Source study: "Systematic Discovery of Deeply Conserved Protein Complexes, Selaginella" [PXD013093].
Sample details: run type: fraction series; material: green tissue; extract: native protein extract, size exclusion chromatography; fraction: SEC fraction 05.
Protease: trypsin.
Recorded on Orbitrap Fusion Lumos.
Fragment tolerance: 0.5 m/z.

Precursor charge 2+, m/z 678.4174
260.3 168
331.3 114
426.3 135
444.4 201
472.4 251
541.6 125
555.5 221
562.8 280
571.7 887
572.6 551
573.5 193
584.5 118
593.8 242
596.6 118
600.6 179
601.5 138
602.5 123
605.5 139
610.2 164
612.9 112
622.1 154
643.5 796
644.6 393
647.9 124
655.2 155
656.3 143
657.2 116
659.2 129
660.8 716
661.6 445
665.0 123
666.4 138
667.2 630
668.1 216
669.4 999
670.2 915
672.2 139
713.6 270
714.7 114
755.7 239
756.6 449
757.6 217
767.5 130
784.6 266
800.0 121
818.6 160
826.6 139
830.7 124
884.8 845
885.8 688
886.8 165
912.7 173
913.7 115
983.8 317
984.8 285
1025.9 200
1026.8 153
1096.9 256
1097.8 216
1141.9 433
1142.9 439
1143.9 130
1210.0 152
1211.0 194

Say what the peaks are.
y2 260.3, y3 331.3, y4 or a5 444.4, b5 472.4, y11 2+ 571.7, y5 572.6, y5 isotope 573.5, b6 600.6, y12 2+ 622.1, y6 643.5, y6 isotope 644.6, p-H2O 2+ 669.4, b7 713.6, b7 isotope 714.7, y7 756.6, y7 isotope 757.6, b8-NH3 767.5, b8 784.6, y8 884.8, b9 912.7, b9 isotope 913.7, y9 983.8, b10 1025.9, b10 isotope 1026.8, b11 1096.9, b11 isotope 1097.8, y11 1141.9, b12 1210.0

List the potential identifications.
{"ITSAVQIAQLALK": 0.99}

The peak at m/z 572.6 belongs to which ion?
m/z 572.6, ion y5, the last 5 residues (QLALK), charge 1+.

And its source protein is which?
26S proteasome non-ATPase regulatory subunit 4 homolog (SELMODRAFT_170931, D8RF62), residues 88 to 100 (shared; other genes: 1).

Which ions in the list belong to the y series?
y2, y3, y5, y6, y7, y8, y9, y11 and y12.

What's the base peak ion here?
m/z: 669.4 | Ion: p-H2O 2+ | Description: the whole peptide after loss of water